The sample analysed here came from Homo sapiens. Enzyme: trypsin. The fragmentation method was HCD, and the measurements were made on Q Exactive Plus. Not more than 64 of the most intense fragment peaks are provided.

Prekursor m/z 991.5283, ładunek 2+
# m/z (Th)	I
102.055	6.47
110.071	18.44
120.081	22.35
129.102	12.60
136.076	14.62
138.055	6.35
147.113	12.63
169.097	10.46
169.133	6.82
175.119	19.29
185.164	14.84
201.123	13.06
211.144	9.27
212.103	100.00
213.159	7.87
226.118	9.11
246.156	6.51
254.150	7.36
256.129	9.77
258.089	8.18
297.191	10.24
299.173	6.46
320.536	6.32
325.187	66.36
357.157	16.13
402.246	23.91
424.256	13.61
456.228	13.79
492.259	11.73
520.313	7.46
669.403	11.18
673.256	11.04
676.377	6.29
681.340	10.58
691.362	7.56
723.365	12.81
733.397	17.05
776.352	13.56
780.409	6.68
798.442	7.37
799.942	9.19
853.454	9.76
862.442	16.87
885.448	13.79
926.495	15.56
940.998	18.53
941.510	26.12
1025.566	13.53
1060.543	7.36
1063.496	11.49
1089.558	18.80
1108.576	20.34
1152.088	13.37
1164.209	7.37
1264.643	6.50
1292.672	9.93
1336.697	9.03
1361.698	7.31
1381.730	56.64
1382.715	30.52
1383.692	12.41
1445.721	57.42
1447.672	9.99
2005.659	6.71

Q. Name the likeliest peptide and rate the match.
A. VLPNLPC(cam)VVQEGAIVM(ox)AR, 0.99

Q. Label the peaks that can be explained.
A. y1+ +R (175.119), y2+ +A (246.156), y4+ +VM(ox) (492.259), y6+ +AI (676.377), y7+ +G (733.397), y8+ +E (862.442), y10+ +VQ (1089.558), y13+ +PC(cam)V (1445.721), y13++ (723.365), y16++ +PNL (885.448), b2+ +VL (213.159), b4+ +PN (424.256), y7-CH4SO+ (669.403), y8-CH4SO+ (798.442), y10-CH4SO+ (1025.566), y13-CH4SO+ (1381.730), y13-CH4SO++ (691.362), y16-CH4SO++ (853.454), b5-NH3+ (520.313), a2+ (185.164), LPN internal (325.187), PC(cam)V internal (357.157), PC(cam)VV internal (456.228), PNLPC(cam)V internal (681.340), imm E (102.055)

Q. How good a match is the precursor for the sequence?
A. Expected m/z 991.5317; deviation -3.5 ppm.

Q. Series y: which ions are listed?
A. y1, y2, y4, y6, y7, y8, y10, y13 and y16.

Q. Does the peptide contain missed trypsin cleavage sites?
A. Missed sites: 0.